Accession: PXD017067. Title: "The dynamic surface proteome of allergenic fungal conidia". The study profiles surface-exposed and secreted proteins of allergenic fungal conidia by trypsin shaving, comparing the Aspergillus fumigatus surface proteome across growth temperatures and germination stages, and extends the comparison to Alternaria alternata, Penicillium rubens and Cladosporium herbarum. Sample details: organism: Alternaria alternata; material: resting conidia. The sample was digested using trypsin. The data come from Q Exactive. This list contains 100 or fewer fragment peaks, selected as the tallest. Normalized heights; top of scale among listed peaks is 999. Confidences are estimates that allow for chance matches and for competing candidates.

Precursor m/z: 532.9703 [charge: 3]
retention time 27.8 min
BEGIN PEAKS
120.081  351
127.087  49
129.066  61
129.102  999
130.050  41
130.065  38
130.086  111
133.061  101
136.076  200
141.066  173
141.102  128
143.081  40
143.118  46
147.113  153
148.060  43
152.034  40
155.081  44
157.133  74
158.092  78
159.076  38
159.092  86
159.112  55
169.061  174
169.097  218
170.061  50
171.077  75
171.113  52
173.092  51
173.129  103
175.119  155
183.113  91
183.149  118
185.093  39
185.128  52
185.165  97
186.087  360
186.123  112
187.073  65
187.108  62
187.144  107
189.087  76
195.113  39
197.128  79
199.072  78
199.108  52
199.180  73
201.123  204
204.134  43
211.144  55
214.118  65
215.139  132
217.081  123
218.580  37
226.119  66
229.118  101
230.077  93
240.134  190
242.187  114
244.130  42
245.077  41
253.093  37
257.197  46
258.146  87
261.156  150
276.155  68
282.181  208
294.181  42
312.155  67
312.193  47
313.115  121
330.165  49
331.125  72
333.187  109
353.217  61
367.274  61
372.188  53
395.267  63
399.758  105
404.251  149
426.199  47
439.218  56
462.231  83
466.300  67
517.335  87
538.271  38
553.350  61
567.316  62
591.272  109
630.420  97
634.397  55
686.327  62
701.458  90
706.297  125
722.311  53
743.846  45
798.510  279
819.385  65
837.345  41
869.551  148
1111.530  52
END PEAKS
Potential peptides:
1. ANVNDTIAPALIKEK	99%
Molecular formula: C70H121N19O23; Precursor error: +0.5 ppm; Share of listed intensity explained: 30%; Bonds covered: 9 of 14; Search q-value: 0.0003; Protein: Enolase (ENO, Q9HDT3); Protein positions: 67-81; Observed mass: 1595.889 Da; Order taken from the database: A1-N2, V3-I7
Labelled peaks: y1-H2O 129.102, y1-NH3 130.086, y1 147.113, a2 158.092, b2-NH3 169.061, b2 186.087, y2-H2O 258.146, y2 276.155, y7^2 399.758, y3 404.251, y4 517.335, y5 630.420, y6 701.458, y7 798.510, y8 869.551